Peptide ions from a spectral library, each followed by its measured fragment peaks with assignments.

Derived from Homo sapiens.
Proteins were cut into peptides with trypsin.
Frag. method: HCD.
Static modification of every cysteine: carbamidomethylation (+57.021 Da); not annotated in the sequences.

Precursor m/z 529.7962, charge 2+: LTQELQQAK
945.504 [50] y8
871.401 [35]
844.455 [102] y7
827.430 [121] y7-NH3
776.385 [29]
757.356 [34]
716.396 [205] y6
705.338 [47]
698.390 [31] y6-H2O
644.263 [47]
630.328 [33]
587.353 [164] y5
521.765 [71]
512.289 [83]
511.799 [77]
500.744 [30]
499.261 [27]
486.271 [36]
474.267 [84] y4
472.247 [27]
457.242 [79] y4-NH3
456.261 [48] y4-H2O
437.221 [123]
434.219 [46]
429.250 [39]
413.726 [254] y7-H2O^2
401.215 [47]
384.189 [46]
371.192 [39] QEL internal
370.212 [33] LQQ internal
359.160 [36] TQE internal
354.173 [29]
353.187 [26]
346.210 [96] y3
332.194 [75]
329.184 [65] y3-NH3
328.199 [63] y3-H2O
325.190 [51] b3-H2O
276.167 [51]
275.172 [38]
262.143 [28]
258.148 [46]
258.111 [58]
244.168 [30]
242.151 [54]
241.084 [32]
240.135 [54]
240.099 [50]
230.114 [109]
228.137 [34]
226.119 [61]
218.151 [94] y2
215.140 [152] b2
213.087 [56]
212.104 [51]
204.136 [36]
201.125 [27] y2-NH3
200.139 [42] y2-H2O
199.109 [28]
197.129 [85] b2-H2O
195.076 [44]
189.161 [36]
187.145 [290] a2
187.110 [37]
185.165 [58]
185.093 [46]
175.120 [170]
169.134 [66]
169.098 [39]
159.113 [54]
159.078 [30]
158.094 [34]
152.108 [63]
152.057 [51]
147.113 [257] y1
143.119 [30]
142.123 [128]
141.102 [40]
141.067 [33]
136.077 [73]
136.063 [58]
130.087 [149] y1-NH3
129.103 [491] y1-H2O
129.066 [55]
128.072 [32]
125.108 [38]
120.081 [91]
119.082 [52]
115.088 [35]
112.088 [34]
112.052 [33]
110.072 [125]
102.056 [103] Imm-E
101.072 [368] Imm-Q
88.040 [51]
87.056 [62]
86.097 [999] Imm-L/I
84.082 [295] Imm-K-NH3
84.045 [208] Imm-E-H2O
74.061 [109] Imm-T
Chance of being right: 99%

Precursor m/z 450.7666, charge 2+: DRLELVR
726.405 [31] b6
698.407 [24]
629.400 [57] y5
627.351 [63] b5
624.348 [136]
584.297 [30]
552.762 [24]
527.296 [353]
516.305 [40] y4
514.260 [58] b4
474.267 [22]
442.243 [66]
441.759 [23] precursor-H2O^2
434.205 [82]
433.222 [23]
430.236 [46]
416.193 [74]
393.254 [349] y6^2
387.270 [29] y3
386.217 [23]
385.218 [26] b3
384.736 [40] y6-NH3^2
359.237 [22]
312.678 [642]
304.163 [91]
287.134 [26]
284.124 [26]
277.119 [125]
276.132 [22]
272.168 [24]
272.129 [25]
269.122 [35]
264.151 [267]
260.198 [63]
255.142 [35]
255.107 [60] b2-NH3
250.124 [27]
249.124 [209] b4-NH3^2
244.127 [24]
242.185 [23]
234.143 [33]
231.114 [98]
229.117 [26]
226.121 [64]
219.149 [42]
218.148 [37]
217.081 [26]
216.134 [27]
215.140 [56]
213.085 [34]
204.135 [53]
204.103 [25]
203.102 [26]
201.125 [52]
200.138 [26]
199.107 [26]
197.127 [50]
187.145 [54]
187.071 [22]
186.124 [23]
185.164 [27]
185.091 [31]
183.149 [24]
183.112 [29]
175.120 [759] y1
173.129 [67]
169.133 [26]
159.090 [52]
159.076 [29]
158.092 [101] y1-NH3
157.133 [25]
157.096 [31]
155.082 [64]
147.113 [213]
143.117 [29]
141.065 [22]
136.076 [67]
130.087 [184]
130.065 [22]
129.103 [446]
127.086 [31]
120.081 [310]
116.070 [45]
115.087 [58]
113.071 [25]
112.087 [72] Imm-R-NH3
110.072 [121]
102.056 [215] Imm-E
101.107 [31]
101.072 [65]
88.039 [47] a1
87.055 [33]
86.103 [42]
86.097 [999] Imm-L/I
84.082 [326]
84.045 [185] Imm-E-H2O
74.061 [87]
72.082 [417] Imm-V
70.066 [950]
69.070 [37]
Chance of being right: 95%